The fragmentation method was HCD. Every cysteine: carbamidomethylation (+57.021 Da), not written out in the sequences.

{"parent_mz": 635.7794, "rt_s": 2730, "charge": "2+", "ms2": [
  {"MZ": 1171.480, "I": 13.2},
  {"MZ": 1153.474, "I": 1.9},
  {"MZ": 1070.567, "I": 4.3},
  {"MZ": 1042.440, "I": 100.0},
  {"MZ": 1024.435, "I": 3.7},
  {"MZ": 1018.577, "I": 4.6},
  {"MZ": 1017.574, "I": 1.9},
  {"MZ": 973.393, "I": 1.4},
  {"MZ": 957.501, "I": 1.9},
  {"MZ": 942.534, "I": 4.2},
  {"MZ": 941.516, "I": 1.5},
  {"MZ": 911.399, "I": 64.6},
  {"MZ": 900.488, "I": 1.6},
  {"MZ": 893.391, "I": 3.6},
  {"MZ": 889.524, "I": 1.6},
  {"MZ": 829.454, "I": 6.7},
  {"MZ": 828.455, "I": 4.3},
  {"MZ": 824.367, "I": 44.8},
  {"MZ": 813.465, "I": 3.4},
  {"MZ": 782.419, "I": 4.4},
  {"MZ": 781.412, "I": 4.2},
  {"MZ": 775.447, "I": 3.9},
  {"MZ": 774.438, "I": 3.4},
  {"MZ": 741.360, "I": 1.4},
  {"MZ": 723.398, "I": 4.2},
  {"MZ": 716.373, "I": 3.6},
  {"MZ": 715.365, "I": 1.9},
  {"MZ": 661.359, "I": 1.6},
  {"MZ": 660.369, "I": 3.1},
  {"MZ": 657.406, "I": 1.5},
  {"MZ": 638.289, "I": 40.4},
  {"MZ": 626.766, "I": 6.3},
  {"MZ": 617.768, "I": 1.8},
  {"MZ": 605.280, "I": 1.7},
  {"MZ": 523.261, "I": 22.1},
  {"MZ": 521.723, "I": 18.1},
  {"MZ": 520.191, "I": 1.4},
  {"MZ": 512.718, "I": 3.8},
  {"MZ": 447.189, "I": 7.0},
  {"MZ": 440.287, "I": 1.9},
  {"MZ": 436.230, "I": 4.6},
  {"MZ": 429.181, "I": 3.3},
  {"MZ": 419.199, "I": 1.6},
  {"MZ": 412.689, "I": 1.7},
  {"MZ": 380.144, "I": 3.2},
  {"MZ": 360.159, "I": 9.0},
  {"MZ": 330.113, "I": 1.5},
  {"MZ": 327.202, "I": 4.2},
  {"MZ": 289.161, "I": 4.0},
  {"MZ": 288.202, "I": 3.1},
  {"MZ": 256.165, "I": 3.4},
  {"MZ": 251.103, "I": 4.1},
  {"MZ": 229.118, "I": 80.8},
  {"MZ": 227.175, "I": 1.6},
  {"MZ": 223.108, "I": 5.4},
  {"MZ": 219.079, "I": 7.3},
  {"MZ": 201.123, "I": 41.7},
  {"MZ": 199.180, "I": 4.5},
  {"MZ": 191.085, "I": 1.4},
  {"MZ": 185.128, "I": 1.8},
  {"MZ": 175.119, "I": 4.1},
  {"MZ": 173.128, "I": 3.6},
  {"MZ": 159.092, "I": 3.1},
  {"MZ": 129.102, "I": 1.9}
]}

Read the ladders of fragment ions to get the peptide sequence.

The precursor at m/z 635.7794 with charge 2+ has a neutral mass of 1269.544 Da.

y fragments, read from the C-terminus, starting with one water and one proton (19.018):
y1 175.119: +156.101 = R
y2 289.161: +114.042 = N
y3 436.230: +147.069 = F
y4 523.261: +87.031 = S
y5 638.289: +115.028 = D
y6 824.367: +186.078 = W
y7 911.399: +87.032 = S
y8 1042.440: +131.041 = M
y9 1171.480: +129.040 = E
Beyond the last y ion, up to the whole peptide (MH+): 99.07 = V

b series, N-terminal residue first, counted from a proton (1.007):
b2 229.118: +228.111 = tentatively D + L/I, or E + V, or M + P, order unknown
b3 360.159: +131.041 = M
b4 447.189: +87.030 = S

Match: VEMSWDSFNR, calculated mass 1269.545 Da.

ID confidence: 0.99
Peak assignments: 159.092: imm(W), 175.119: y1, 191.085: int MS-CO, 201.123: a2, 219.079: int MS, 229.118: b2, 289.161: y2, 360.159: b3, 412.689: y6++, 419.199: y3-NH3, 429.181: b4-H2O, 436.230: y3, 447.189: b4, 512.718: y8-H2O++, 521.723: y8++, 523.261: y4, 638.289: y5, 824.367: y6, 893.391: y7-H2O, 911.399: y7, 1024.435: y8-H2O, 1042.440: y8, 1153.474: y9-H2O, 1171.480: y9